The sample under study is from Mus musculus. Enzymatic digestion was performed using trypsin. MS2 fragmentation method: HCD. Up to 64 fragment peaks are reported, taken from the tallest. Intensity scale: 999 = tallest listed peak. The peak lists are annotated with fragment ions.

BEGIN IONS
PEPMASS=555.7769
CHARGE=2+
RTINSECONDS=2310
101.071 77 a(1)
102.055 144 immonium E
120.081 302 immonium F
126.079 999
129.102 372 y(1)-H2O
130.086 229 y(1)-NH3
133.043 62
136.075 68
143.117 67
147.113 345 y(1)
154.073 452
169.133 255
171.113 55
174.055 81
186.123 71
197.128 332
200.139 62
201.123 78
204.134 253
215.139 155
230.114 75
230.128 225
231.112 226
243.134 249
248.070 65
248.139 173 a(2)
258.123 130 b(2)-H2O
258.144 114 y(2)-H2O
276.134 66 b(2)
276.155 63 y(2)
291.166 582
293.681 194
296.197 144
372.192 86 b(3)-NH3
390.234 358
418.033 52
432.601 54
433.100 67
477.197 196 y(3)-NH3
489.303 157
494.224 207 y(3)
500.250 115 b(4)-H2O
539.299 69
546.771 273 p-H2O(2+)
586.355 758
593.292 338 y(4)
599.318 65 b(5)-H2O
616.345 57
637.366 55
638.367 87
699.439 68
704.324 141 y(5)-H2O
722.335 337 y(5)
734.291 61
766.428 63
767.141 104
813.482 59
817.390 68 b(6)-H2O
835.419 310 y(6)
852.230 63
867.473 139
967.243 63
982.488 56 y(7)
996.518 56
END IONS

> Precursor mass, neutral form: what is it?
1109.539 Da, the result of (m/z minus 1.00728) times 2.

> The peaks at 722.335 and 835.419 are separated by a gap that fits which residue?
A difference of 113.084 is observed; it matches leucine or isoleucine (L/I), residue mass 113.084.

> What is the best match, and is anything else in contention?
QFLEVW[Dioxidation]EK, probability 90%

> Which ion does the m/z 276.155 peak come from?
The peak at m/z 276.155 is assigned to y(2), which represents the last 2 residues (EK), charge 1+.

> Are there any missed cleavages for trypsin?
No site was missed.

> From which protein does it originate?
Acylamino-acid-releasing enzyme (Apeh, Q8R146), residues 119 to 126.